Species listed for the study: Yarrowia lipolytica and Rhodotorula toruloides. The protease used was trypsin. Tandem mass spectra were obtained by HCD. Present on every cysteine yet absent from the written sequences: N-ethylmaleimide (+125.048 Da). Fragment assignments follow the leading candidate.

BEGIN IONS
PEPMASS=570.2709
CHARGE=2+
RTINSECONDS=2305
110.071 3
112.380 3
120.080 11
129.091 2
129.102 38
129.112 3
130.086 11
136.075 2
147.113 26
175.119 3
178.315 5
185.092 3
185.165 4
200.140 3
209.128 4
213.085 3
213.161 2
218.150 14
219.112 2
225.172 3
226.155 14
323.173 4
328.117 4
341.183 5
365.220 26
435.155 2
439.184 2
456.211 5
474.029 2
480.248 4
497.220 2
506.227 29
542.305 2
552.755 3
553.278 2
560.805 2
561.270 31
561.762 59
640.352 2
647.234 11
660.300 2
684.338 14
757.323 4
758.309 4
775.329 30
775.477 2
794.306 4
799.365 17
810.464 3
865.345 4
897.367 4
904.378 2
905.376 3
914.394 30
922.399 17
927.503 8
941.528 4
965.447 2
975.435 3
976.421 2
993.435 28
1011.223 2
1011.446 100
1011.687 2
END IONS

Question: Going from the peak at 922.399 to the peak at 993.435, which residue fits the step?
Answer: They sit 71.036 apart, and that matches alanine (A) (residue mass 71.037).

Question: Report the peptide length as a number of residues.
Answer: Residues: 10.

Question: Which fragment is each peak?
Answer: y1 +K at 147.113; y2 +A at 218.150; y3 +F at 365.220; y4 +D at 480.248; y6 +GF at 684.338; y7 +D at 799.365; y8 +D at 914.394; y9 +P at 1011.446; y9^2 at 506.227; b2 +KP at 226.155; b3 +D at 341.183; b4 +D at 456.211; b6 +GF at 660.300; b7 +D at 775.329; b8 +F at 922.399; b9 +A at 993.435; b9^2 at 497.220; y1-18 at 129.102; y1-17 at 130.086; y2-18 at 200.140; y8-17 at 897.367; b2-17 at 209.128; b3-18 at 323.173; b4-17 at 439.184; b7-18 at 757.323; b7-17 at 758.309; b8-17 at 905.376; parent-18^2 at 561.270; parent-17^2 at 561.762; internal FA at 219.112; internal PDD at 328.117; internal DDGF at 435.155; internal PDDGFD at 647.234; immonium F at 120.080

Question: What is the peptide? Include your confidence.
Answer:
- KPDDGFDFAK [confident]

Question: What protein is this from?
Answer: RHTO0S07e06722g1_1 (RHTO0S_07e06722g, A0A061AZH1, Rhodotorula toruloides), residues 636 to 645; number of other genes with the same peptide: 3.

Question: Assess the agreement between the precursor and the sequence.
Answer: The computed m/z is 570.2720; the error is therefore -2.0 ppm.